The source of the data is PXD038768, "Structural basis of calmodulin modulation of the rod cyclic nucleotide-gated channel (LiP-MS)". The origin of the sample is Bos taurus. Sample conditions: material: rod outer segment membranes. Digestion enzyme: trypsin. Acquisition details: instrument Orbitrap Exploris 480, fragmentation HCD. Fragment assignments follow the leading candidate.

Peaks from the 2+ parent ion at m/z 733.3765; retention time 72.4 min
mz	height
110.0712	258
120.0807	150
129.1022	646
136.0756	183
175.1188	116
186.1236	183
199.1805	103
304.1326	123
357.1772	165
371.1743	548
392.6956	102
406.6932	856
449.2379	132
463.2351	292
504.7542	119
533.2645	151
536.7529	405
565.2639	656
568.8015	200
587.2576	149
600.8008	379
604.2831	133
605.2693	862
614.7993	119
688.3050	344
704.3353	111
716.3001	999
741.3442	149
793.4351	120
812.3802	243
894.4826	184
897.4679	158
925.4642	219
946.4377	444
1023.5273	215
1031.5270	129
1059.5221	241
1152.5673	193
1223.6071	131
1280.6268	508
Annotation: 175.12 (y1), 793.44 (y6), 894.48 (y7), 1023.53 (y8), 1152.57 (y9), 1223.61 (y10), 1280.63 (y11), 186.12 (b2), 136.08 (imm. Y)
Candidate: GKGAEETYWLVGR, very strong
Modified residues: none; Elemental formula: C66H100N18O20; Calculated mass: 1464.7361 Da; Precursor error: +1.6 ppm; Bonds covered: 7 of 12; Species: Bos taurus; Neutral mass: 1464.738 Da; Residues the ladder does not order: G1-K2, Y8-G12